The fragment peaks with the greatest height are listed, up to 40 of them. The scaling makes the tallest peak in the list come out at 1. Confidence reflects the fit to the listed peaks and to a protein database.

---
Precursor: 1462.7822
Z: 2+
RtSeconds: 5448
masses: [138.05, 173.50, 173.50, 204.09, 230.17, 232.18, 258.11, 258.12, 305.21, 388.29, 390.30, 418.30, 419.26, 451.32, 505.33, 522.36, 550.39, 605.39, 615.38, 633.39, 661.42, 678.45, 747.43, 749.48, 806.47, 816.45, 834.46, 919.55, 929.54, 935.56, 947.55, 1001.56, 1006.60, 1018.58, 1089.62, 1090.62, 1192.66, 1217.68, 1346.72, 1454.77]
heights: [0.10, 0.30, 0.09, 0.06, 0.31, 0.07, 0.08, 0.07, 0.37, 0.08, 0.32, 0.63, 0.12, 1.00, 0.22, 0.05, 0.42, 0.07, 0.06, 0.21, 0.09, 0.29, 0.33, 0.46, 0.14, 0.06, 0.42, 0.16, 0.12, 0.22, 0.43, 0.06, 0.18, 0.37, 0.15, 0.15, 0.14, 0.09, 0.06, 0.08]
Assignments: int(QE) 258.11 | int(AW) 258.12 | intact tag 305.21 | a1 390.30 | b1 418.30 | y1 451.32 | b2 505.33 | y2 550.39 | a3 605.39 | b3-18 615.38 | b3 633.39 | y3-17 661.42 | y3 678.45 | b4 747.43 | y4 749.48 | a5 806.47 | b5-18 816.45 | b5 834.46 | a6 919.55 | b6-18 929.54 | y5 935.56 | b6 947.55 | b7-17 1001.56 | y6 1006.60 | b7 1018.58 | b8 1089.62 | b8 13C 1090.62 | y8 1192.66 | b9 1217.68 | b10 1346.72
Peptide matches:
1. [TMTpro]-LSQNSLAAQEEGSLGEAWAQVK[TMTpro] (high)
Modifications: a TMTpro tag on the N-terminus and a TMTpro tag on K22
Chemical formula: C115[13C]14H208N30[15N]4O42
Matched intensity: 85%
Bond coverage: 17 of 21
Measured neutral mass: 2923.550 Da
Stretches of unproven order: E11-L14, G15-E16

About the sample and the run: Source organism: Rattus norvegicus. The sample: material: whole brain. Protease for the digest: trypsin. The spectra come from Orbitrap Fusion, and fragmentation was by HCD.